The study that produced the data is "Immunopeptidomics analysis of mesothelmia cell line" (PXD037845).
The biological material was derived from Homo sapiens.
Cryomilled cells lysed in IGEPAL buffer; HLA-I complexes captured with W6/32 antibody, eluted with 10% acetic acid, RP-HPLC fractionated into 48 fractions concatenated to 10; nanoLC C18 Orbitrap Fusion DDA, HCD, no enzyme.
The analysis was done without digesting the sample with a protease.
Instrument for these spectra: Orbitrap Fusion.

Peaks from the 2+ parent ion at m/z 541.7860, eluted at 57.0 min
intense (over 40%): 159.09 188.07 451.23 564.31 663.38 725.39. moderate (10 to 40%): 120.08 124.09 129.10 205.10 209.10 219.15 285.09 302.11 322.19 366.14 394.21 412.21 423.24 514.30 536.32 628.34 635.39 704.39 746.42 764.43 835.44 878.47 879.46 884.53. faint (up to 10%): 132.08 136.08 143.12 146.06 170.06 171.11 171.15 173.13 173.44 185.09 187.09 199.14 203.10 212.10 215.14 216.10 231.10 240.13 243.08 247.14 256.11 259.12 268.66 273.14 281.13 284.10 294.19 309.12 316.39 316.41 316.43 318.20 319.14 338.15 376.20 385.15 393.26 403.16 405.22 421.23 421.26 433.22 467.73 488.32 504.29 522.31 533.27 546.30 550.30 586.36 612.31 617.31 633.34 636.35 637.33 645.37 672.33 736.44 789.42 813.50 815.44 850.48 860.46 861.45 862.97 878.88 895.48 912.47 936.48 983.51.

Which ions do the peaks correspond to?
205.10 → y1
319.14 → y2
533.27 → y4
550.30 → b5
663.38 → b6
764.43 → b7
878.47 → b8
187.09 → y1-H2O
302.11 → y2-NH3
403.16 → y3-NH3
628.34 → y5-H2O
412.21 → y7-NH3^2
645.37 → b6-H2O
746.42 → b7-H2O
860.46 → b8-H2O
861.45 → b8-NH3
215.14 → a2
522.31 → a5
635.39 → a6
736.44 → a7
850.48 → a8
421.26 → HGII internal
159.09 → immonium W

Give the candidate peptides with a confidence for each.
IEHGIITNW (99%)

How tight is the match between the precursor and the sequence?
We calculate m/z 541.7851, so the error is +1.7 ppm.

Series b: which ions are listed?
b5, b6, b7 and b8.

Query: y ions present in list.
y1, y2 and y4.